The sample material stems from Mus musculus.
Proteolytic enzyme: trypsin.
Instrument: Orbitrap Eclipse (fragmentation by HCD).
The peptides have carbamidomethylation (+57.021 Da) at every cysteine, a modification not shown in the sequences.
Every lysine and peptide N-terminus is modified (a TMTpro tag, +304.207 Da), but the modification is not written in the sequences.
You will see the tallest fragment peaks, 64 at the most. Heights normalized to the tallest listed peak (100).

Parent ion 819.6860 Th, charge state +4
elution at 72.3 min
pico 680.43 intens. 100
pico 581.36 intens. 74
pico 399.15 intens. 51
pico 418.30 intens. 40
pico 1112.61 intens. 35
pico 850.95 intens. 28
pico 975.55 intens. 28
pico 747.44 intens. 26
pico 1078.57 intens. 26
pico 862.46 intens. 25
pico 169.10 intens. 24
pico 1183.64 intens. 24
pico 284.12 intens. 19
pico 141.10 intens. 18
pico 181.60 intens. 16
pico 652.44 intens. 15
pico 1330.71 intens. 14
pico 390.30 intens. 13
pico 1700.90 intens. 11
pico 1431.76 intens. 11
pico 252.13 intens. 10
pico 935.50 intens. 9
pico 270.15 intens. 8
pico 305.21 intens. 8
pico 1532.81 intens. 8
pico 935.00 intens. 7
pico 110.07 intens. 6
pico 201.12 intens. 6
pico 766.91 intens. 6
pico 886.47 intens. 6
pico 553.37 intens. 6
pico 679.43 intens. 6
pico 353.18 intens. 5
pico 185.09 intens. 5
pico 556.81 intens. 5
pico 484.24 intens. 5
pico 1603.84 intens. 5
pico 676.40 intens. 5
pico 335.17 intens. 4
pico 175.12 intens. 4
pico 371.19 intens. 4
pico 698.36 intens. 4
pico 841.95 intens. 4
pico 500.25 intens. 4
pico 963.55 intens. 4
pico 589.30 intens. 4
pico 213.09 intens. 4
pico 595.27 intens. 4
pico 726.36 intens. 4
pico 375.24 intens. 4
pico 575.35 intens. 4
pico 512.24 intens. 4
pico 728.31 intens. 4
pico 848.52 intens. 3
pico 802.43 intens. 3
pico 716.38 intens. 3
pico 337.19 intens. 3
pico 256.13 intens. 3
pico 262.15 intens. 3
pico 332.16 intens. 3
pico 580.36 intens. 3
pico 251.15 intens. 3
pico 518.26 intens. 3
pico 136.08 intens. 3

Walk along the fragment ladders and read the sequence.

The precursor's neutral mass is 3274.715 Da, given m/z 819.6860 and charge 4+.

Stepping through the y ions from the C-terminus, beginning from water plus a proton (19.018):
y1 175.12: +156.10 = R
y2 262.15: +87.03 = S
y3 375.24: +113.09 = L/I
y5 575.35: +200.11 = a gap that could be L/I + S, or T + V
y6 676.40: +101.05 = T
y7 747.44: +71.04 = A
y8 862.46: +115.02 = D
y9 975.55: +113.09 = L/I
y10 1112.61: +137.06 = H
y11 1183.64: +71.03 = A
y12 1330.71: +147.07 = F
y13 1431.76: +101.05 = T
y14 1532.81: +101.05 = T
y15 1603.84: +71.03 = A
y16 1700.90: +97.06 = P
Last y -> MH+ (whole peptide): 1574.82 = an unread stretch

From a start of one proton (1.007), the b ions read from the N-terminal end:
b1 418.30: +417.29 = L/I with the terminal +304.21
b2 581.36: +163.06 = Y
b3 680.43: +99.07 = V
b5 848.52: +168.09 = a gap that could be A + P
b6 963.55: +115.03 = D
b7 1078.57: +115.02 = D

Given the precursor mass, the b ion at 1078.57 and the y ion at 1700.90 break bonds that are 497.26 apart: an unread stretch

Result: LYV[gap 168.09]DD[gap 497.26]PATTFAHLDAT[gap 200.11]LSR, incomplete where a mass is shown. Leu and Ile weigh the same, so both are written L.

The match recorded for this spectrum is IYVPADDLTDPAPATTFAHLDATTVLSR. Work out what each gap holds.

PA weighs 168.090, for the gap of 168.09.
LTDPA weighs 497.249, for the gap of 497.26.
TV weighs 200.116, for the gap of 200.11.
Its calculated mass is 3274.705 Da, and the precursor gives 3274.715.

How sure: confident
Peak labels:
* 110.07 = imm. H
* 136.08 = imm. Y
* 141.10 = int PA-CO
* 169.10 = int PA
* 175.12 = y1
* 185.09 = int DP-CO
* 201.12 = int TV
* 213.09 = int DP
* 251.15 = int HL
* 252.13 = int PAT-H2O
* 262.15 = y2
* 270.15 = int PAT
* 284.12 = int PAD
* 305.21 = cleaved tag
* 337.19 = int PAPA
* 371.19 = int PATT
* 375.24 = y3
* 390.30 = a1
* 399.15 = int PADD
* 418.30 = b1
* 512.24 = int PADDL
* 518.26 = int PATTF
* 553.37 = a2
* 556.81 = y10++
* 575.35 = y5
* 581.36 = b2
* 589.30 = int PATTFA
* 652.44 = a3
* 676.40 = y6
* 680.43 = b3
* 716.38 = y13++
* 747.44 = y7
* 766.91 = y14++
* 802.43 = y15++
* 841.95 = y16-H2O++
* 848.52 = b5
* 850.95 = y16++
* 862.46 = y8
* 886.47 = y17++
* 935.00 = y18++
* 935.50 = y18++ M+1
* 963.55 = b6
* 975.55 = y9
* 1078.57 = b7
* 1112.61 = y10
* 1183.64 = y11
* 1330.71 = y12
* 1431.76 = y13
* 1532.81 = y14
* 1603.84 = y15
* 1700.90 = y16